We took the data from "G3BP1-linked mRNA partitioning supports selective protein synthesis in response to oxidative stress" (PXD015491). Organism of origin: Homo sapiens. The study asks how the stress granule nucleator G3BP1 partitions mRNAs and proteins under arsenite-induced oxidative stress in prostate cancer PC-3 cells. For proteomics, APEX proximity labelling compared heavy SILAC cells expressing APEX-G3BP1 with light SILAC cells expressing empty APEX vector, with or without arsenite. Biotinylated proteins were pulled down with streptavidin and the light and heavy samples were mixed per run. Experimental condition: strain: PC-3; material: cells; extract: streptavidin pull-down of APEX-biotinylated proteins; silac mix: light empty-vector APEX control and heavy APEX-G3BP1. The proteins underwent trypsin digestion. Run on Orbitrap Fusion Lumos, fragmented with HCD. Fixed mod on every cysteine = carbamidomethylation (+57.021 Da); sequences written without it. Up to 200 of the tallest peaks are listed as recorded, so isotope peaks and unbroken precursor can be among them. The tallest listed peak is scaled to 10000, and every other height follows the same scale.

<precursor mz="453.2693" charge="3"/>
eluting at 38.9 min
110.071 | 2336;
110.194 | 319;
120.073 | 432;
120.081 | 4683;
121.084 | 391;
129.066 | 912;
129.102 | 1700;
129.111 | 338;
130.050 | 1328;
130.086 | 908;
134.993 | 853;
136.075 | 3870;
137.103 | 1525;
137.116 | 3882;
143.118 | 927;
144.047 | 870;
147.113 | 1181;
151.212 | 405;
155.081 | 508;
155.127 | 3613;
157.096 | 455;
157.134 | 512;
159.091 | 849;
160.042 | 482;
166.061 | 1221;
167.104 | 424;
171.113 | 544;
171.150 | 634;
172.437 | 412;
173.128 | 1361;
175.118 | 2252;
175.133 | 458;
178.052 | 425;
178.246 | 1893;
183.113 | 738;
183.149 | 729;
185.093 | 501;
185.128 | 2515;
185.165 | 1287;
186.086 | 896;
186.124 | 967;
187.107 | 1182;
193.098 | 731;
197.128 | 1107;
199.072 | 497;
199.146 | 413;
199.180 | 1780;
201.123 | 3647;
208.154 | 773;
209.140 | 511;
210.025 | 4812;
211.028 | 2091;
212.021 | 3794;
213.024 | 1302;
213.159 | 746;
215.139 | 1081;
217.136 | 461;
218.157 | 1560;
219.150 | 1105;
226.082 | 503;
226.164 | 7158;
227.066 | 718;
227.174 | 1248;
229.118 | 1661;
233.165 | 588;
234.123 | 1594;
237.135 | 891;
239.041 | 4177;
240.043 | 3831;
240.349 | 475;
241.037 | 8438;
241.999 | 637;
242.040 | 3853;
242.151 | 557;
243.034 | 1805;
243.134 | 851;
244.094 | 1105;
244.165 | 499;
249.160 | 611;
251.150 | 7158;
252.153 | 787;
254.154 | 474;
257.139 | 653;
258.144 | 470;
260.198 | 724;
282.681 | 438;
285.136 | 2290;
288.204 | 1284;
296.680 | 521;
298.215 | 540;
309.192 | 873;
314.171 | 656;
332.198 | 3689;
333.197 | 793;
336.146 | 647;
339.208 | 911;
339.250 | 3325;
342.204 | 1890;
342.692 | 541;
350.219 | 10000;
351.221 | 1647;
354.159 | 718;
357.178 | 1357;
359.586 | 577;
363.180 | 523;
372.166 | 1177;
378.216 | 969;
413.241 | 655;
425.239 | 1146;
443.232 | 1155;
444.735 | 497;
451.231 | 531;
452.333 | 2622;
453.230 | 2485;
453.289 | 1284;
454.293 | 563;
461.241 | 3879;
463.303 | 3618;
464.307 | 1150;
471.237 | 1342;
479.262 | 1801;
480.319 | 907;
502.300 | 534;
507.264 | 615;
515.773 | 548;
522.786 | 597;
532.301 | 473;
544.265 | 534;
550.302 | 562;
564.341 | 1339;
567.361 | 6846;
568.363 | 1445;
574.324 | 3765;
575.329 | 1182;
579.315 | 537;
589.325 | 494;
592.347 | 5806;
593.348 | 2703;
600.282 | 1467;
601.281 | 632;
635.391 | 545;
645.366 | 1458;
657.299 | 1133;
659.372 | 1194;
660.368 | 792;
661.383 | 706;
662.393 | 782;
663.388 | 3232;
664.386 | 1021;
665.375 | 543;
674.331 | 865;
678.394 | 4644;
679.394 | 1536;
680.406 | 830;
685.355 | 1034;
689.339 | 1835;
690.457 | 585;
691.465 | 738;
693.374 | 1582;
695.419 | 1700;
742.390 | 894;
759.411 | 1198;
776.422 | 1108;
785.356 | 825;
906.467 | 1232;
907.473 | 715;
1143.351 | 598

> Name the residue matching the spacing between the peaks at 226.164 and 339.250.
The match is leucine or isoleucine (L/I): gap 113.086, residue mass 113.084.

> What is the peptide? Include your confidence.
IHVLEAQDLIAK[Label:13C(6)15N(2)] - firm

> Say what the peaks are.
350.219 [b3]; 226.164 [y2]; 251.150 [b2]; 567.361 [y5]; 592.347 [b5]; 678.394 [y6-NH3]; 137.116 [y1-H2O]; 332.198 [b6++]; 463.303 [b4]; 155.127 [y1]; 339.250 [y3]; 663.388 [b6]; 593.348 [b5 isotope]; 110.071 [imm H]; 342.204 [int VLE]; 479.262 [int HVLE]; 695.419 [y6]; 351.221 [b3 isotope]; 218.157 [y4-NH3++]; 679.394 [y6-NH3 isotope]; 645.366 [b6-H2O]; 568.363 [y5 isotope]; 357.178 [int QDL]; 906.467 [b8]; 464.307 [b4 isotope]; 664.386 [b6 isotope]; 339.208 [y6-H2O++]; 252.153 [b2 isotope]; 208.154 [y2-H2O]; 907.473 [b8 isotope]; 314.171 [int LEA]; 413.241 [int VLEA]; 635.391 [a6]; 298.215 [int LIA]; 296.680 [b5++]; 209.140 [y2-NH3]; 444.735 [b8-H2O++]

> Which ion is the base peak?
m/z 350.219 is identified as b3, representing the first 3 residues (IHV), charge 1+.

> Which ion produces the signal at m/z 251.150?
Identity of m/z 251.150: b2 - the first 2 residues (IH), charge 1+.

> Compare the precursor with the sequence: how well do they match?
The theoretical value, m/z 453.2692, yields a relative error of +0.3 ppm.